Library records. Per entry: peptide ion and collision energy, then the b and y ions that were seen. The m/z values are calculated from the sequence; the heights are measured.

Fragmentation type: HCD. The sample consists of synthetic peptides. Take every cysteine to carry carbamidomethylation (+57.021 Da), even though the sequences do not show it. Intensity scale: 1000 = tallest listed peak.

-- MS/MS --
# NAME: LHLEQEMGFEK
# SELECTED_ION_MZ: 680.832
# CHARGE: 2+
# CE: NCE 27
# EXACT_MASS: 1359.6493
x=1247.573 y=20 (y10)
x=1214.551 y=70 (b10)
x=1110.514 y=1000 (y9)
x=1085.508 y=60 (b9)
x=997.430 y=380 (y8)
x=938.440 y=60 (b8)
x=881.419 y=50 (b7)
x=868.387 y=110 (y7)
x=750.378 y=60 (b6)
x=740.328 y=70 (y6)
x=624.290 y=850 (y10^2)
x=621.336 y=30 (b5)
x=611.286 y=90 (y5)
x=493.277 y=70 (b4)
x=480.245 y=100 (y4)
x=364.234 y=280 (b3)
x=276.155 y=60 (y2)
x=251.150 y=950 (b2)
x=147.113 y=80 (y1)

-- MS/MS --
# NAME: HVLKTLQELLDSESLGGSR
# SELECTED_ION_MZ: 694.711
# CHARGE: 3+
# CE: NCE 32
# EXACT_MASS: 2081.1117
x=1262.622 y=70 (y12)
x=1133.580 y=150 (y11)
x=1020.496 y=560 (y10)
x=949.547 y=100 (b8)
x=923.499 y=70 (y17^2)
x=907.412 y=1000 (y9)
x=792.385 y=520 (y8)
x=705.353 y=180 (y7)
x=689.390 y=90 (b12^2)
x=645.874 y=100 (b11^2)
x=576.310 y=310 (y6)
x=531.819 y=260 (b9^2)
x=489.278 y=110 (y5)
x=475.277 y=150 (b8^2)
x=376.194 y=230 (y4)
x=350.219 y=70 (b3)
x=237.135 y=290 (b2)
x=175.119 y=130 (y1)

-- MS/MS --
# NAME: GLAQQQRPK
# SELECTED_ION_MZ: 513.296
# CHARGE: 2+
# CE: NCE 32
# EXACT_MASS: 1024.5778
x=855.480 y=830 (y7)
x=784.442 y=540 (y6)
x=782.427 y=220 (b7)
x=656.384 y=710 (y5)
x=528.325 y=440 (y4)
x=484.785 y=280 (y8^2)
x=428.243 y=1000 (y7^2)
x=400.267 y=230 (y3)
x=392.725 y=160 (y6^2)
x=244.166 y=380 (y2)
x=242.150 y=320 (b3)
x=171.113 y=680 (b2)

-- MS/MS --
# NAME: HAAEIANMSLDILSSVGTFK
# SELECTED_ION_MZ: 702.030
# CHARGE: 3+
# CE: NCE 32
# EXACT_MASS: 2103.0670
x=1179.662 y=150 (y11)
x=1153.531 y=620 (b11)
x=1066.578 y=540 (y10)
x=1038.504 y=60 (b10)
x=951.551 y=250 (y9)
x=925.420 y=200 (b9)
x=838.467 y=790 (y8)
x=725.383 y=1000 (y7)
x=707.347 y=860 (b7)
x=690.353 y=60 (b13^2)
x=638.351 y=350 (y6)
x=633.811 y=60 (b12^2)
x=593.304 y=470 (b6)
x=577.269 y=90 (b11^2)
x=551.319 y=180 (y5)
x=522.267 y=430 (b5)
x=463.213 y=130 (b9^2)
x=452.250 y=370 (y4)
x=419.697 y=160 (b8^2)
x=409.183 y=190 (b4)
x=395.229 y=210 (y3)
x=354.177 y=110 (b7^2)
x=297.156 y=80 (b6^2)
x=294.181 y=170 (y2)
x=280.140 y=50 (b3)
x=209.103 y=140 (b2)
x=147.113 y=130 (y1)

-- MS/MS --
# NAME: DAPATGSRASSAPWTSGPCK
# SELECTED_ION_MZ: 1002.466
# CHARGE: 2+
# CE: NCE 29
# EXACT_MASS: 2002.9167
x=1600.735 y=130 (b17)
x=1548.722 y=30 (y15)
x=1543.714 y=100 (b16)
x=1456.682 y=130 (b15)
x=1355.634 y=80 (b14)
x=1248.568 y=40 (y12)
x=1177.531 y=40 (y11)
x=1072.502 y=320 (b12)
x=1003.467 y=70 (y9)
x=944.952 y=1000 (y19^2)
x=932.429 y=370 (y8)
x=914.433 y=40 (b10)
x=909.434 y=410 (y18^2)
x=827.401 y=30 (b9)
x=825.389 y=40 (y16^2)
x=649.297 y=170 (y6)
x=548.250 y=190 (y5)
x=461.218 y=240 (y4)
x=404.196 y=180 (y3)
x=284.124 y=30 (b3)

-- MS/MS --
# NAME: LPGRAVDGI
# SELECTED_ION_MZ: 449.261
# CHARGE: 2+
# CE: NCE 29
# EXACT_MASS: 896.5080
x=784.431 y=40 (y8)
x=766.421 y=540 (b8)
x=709.399 y=210 (b7)
x=687.378 y=1000 (y7)
x=594.372 y=190 (b6)
x=392.719 y=60 (y8^2)
x=383.714 y=150 (b8^2)
x=355.203 y=480 (b7^2)
x=304.150 y=80 (y3)
x=297.690 y=40 (b6^2)
x=211.144 y=250 (b2)
x=189.123 y=150 (y2)
x=132.102 y=290 (y1)

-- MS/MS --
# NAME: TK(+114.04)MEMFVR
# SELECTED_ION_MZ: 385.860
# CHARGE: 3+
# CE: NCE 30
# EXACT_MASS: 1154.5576
x=812.379 y=180 (y6)
x=735.316 y=30 (b5)
x=681.339 y=290 (y5)
x=604.276 y=120 (b4)
x=552.296 y=610 (y4)
x=475.233 y=170 (b3)
x=421.256 y=1000 (y3)
x=368.162 y=20 (b5^2)
x=344.193 y=160 (b2)
x=274.187 y=500 (y2)
x=238.120 y=20 (b3^2)
x=211.132 y=40 (y3^2)
x=175.119 y=460 (y1)

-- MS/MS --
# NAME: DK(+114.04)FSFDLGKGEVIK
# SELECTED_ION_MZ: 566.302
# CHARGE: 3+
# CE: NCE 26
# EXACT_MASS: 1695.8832
x=967.452 y=10 (b7)
x=854.368 y=60 (b6)
x=791.435 y=30 (y13^2)
x=775.896 y=30 (b13^2)
x=739.341 y=10 (b5)
x=730.446 y=70 (y7)
x=719.354 y=50 (b12^2)
x=673.424 y=10 (y6)
x=670.366 y=1000 (y12^2)
x=669.820 y=30 (b11^2)
x=596.832 y=290 (y11^2)
x=592.273 y=10 (b4)
x=553.316 y=60 (y10^2)
x=545.329 y=50 (y5)
x=505.241 y=50 (b3)
x=479.782 y=10 (y9^2)
x=422.269 y=190 (y8^2)
x=365.727 y=30 (y7^2)
x=359.265 y=10 (y3)
x=358.172 y=110 (b2)
x=260.197 y=20 (y2)
x=253.124 y=20 (b3^2)
x=147.113 y=80 (y1)

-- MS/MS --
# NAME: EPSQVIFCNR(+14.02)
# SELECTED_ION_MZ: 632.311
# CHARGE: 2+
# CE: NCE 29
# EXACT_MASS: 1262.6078
x=1037.520 y=140 (y8)
x=950.488 y=70 (y7)
x=822.429 y=440 (y6)
x=723.361 y=1000 (y5)
x=610.277 y=840 (y4)
x=567.790 y=60 (y9^2)
x=541.262 y=20 (b5)
x=463.208 y=200 (y3)
x=442.193 y=30 (b4)
x=362.184 y=10 (y5^2)
x=303.178 y=60 (y2)
x=227.103 y=20 (b2)
x=189.135 y=100 (y1)

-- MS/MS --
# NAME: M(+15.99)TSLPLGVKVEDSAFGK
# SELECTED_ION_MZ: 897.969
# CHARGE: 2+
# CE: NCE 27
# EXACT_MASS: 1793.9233
x=1648.825 y=10 (b16)
x=1647.895 y=10 (y16)
x=1591.804 y=30 (b15)
x=1546.848 y=50 (y15)
x=1459.816 y=60 (y14)
x=1444.735 y=40 (b14)
x=1373.698 y=10 (b13)
x=1346.731 y=1000 (y13)
x=1286.666 y=80 (b12)
x=1249.679 y=50 (y12)
x=1171.639 y=30 (b11)
x=1136.595 y=200 (y11)
x=1079.573 y=60 (y10)
x=1042.597 y=30 (b10)
x=980.505 y=200 (y9)
x=852.410 y=90 (y8)
x=824.451 y=30 (y16^2)
x=815.433 y=80 (b8)
x=773.927 y=140 (y15^2)
x=753.341 y=80 (y7)
x=730.411 y=110 (y14^2)
x=716.365 y=10 (b7)
x=673.869 y=540 (y13^2)
x=659.343 y=30 (b6)
x=624.299 y=60 (y6)
x=568.801 y=10 (y11^2)
x=546.259 y=20 (b5)
x=509.272 y=210 (y5)
x=449.206 y=120 (b4)
x=422.240 y=50 (y4)
x=351.203 y=200 (y3)
x=336.122 y=190 (b3)
x=249.090 y=580 (b2)
x=204.134 y=230 (y2)
x=147.113 y=60 (y1)

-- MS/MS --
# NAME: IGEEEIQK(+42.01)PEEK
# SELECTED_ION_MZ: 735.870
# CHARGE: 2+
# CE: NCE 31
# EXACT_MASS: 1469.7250
x=1357.648 y=220 (y11)
x=1300.627 y=40 (y10)
x=1171.584 y=180 (y9)
x=1042.542 y=240 (y8)
x=969.489 y=40 (b8)
x=913.499 y=380 (y7)
x=800.415 y=370 (y6)
x=799.383 y=40 (b7)
x=672.356 y=430 (y5)
x=671.325 y=50 (b6)
x=558.241 y=160 (b5)
x=502.251 y=1000 (y4)
x=457.253 y=20 (y7^2)
x=429.198 y=90 (b4)
x=405.198 y=30 (y3)
x=400.711 y=20 (y6^2)
x=300.155 y=160 (b3)
x=276.155 y=140 (y2)
x=171.113 y=170 (b2)
x=147.113 y=80 (y1)

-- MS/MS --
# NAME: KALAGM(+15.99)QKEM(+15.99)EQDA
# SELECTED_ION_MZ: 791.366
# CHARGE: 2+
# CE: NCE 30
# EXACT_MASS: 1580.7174
x=1269.509 y=120 (y11)
x=1249.592 y=120 (b11)
x=1198.471 y=200 (y10)
x=1120.549 y=80 (b10)
x=994.415 y=80 (y8)
x=973.514 y=80 (b9)
x=866.356 y=160 (y7)
x=844.471 y=160 (b8)
x=746.842 y=1000 (b13^2)
x=716.376 y=200 (b7)
x=691.800 y=80 (y12^2)
x=689.329 y=560 (b12^2)
x=625.299 y=240 (b11^2)
x=609.218 y=120 (y5)
x=588.317 y=80 (b6)
x=462.183 y=80 (y4)
x=441.282 y=80 (b5)
x=384.261 y=320 (b4)
x=333.140 y=240 (y3)
x=313.223 y=280 (b3)
x=205.082 y=80 (y2)
x=200.139 y=120 (b2)

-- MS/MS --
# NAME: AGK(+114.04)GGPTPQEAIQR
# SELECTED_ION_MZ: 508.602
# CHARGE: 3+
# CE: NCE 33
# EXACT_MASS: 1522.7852
x=1153.596 y=10 (y11)
x=1039.553 y=10 (y9)
x=942.500 y=30 (y8)
x=908.458 y=30 (b9)
x=841.453 y=700 (y7)
x=780.400 y=20 (b8)
x=744.400 y=550 (y6)
x=683.347 y=510 (b7)
x=616.341 y=1000 (y5)
x=582.299 y=50 (b6)
x=519.254 y=20 (b10^2)
x=487.299 y=550 (y4)
x=485.247 y=180 (b5)
x=454.733 y=10 (b9^2)
x=428.225 y=90 (b4)
x=421.230 y=820 (y7^2)
x=416.262 y=230 (y3)
x=390.704 y=30 (b8^2)
x=372.704 y=20 (y6^2)
x=371.204 y=220 (b3)
x=342.177 y=40 (b7^2)
x=303.178 y=140 (y2)
x=291.653 y=60 (b6^2)
x=175.119 y=120 (y1)
x=129.066 y=50 (b2)